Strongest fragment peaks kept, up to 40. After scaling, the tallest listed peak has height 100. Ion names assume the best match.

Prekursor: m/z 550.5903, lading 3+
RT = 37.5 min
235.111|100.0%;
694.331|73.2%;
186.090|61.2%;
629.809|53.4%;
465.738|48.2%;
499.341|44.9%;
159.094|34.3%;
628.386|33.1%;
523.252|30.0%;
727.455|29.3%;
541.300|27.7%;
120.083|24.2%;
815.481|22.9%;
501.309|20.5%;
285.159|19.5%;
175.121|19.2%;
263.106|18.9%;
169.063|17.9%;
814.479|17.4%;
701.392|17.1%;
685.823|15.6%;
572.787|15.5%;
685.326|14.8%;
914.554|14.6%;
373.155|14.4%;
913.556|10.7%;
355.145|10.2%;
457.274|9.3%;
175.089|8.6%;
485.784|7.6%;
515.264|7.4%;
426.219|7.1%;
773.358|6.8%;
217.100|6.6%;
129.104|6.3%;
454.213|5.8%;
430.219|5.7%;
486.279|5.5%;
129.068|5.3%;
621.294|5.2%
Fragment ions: 175.12 is y1 +R; 515.26 is y4 +PNE; 430.22 is y7++ +GMR; 465.74 is y8++ +A; 523.25 is y9++ +D; 572.79 is y10++ +V; 629.81 is y11++ +N; 694.33 is y12++ +E; 263.11 is b2 +DF; 621.29 is y11-NH3++; 685.33 is y12-H2O++; 685.82 is y12-NH3++; 235.11 is a2; 129.07 is AG internal; 120.08 is F immonium
Proposed peptide: DFENVDAGMRPNER
Match probability: 0.99
Modifications: none
Calculated mass: 1648.7264 Da
Mass error: +13.7 ppm
Bond coverage: 8 of 13
Precursor neutral mass: 1648.749 Da
Residues the ladder does not order: D1-F2, G8-R10, P11-E13

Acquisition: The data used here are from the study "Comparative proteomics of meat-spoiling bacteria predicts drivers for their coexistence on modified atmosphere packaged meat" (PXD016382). Recorded for this sample: material: bacterial cells; medium: meat simulation medium; time: exponential growth phase. The digestion used trypsin. Instrument = Q Exactive HF-X; fragmentation = HCD.